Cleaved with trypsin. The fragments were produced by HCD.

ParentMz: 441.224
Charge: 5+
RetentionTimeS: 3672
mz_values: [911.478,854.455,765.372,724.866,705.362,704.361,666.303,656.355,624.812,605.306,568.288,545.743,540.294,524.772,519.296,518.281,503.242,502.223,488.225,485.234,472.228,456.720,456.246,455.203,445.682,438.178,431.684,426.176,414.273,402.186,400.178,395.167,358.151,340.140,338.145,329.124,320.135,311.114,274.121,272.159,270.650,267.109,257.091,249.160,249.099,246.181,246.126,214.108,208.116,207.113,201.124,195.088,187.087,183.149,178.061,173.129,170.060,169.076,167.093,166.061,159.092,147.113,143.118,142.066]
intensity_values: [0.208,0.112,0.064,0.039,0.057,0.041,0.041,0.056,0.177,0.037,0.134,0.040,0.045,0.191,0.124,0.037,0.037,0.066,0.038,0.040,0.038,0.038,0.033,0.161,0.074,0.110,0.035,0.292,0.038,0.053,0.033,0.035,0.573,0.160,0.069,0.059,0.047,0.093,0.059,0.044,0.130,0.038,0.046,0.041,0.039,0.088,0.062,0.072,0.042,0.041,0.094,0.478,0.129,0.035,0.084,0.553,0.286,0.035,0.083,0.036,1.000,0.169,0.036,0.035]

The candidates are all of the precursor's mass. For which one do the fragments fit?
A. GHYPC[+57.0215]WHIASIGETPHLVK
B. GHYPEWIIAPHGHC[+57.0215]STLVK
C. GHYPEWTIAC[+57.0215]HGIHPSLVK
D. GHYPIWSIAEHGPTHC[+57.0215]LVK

Answer: D
Matched b and y ion counts: 5 for A, 7 for B, 6 for C and 14 for D.

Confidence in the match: 99%
Peaks accounted for: imm(W) at 159.092, b3 at 358.151, internal SI-28 at 173.129, b2 at 195.088, y8 at 911.478, y9^2 at 524.772, y11^2 at 624.812, y1 at 147.113, b4 at 455.203, b3-18 at 340.140, b5 at 568.288, y4 at 519.296, y7 at 854.455, internal SI at 201.124, y2 at 246.181, a2 at 167.093, internal AEH at 338.145, internal WS at 274.121, y5 at 656.355, internal AEH-18 at 320.135, a5 at 540.294, internal SIA at 272.159, y13^2 at 724.866, internal EH-18 at 249.099, internal EH at 267.109, internal AEHG at 395.167, y8^2 at 456.246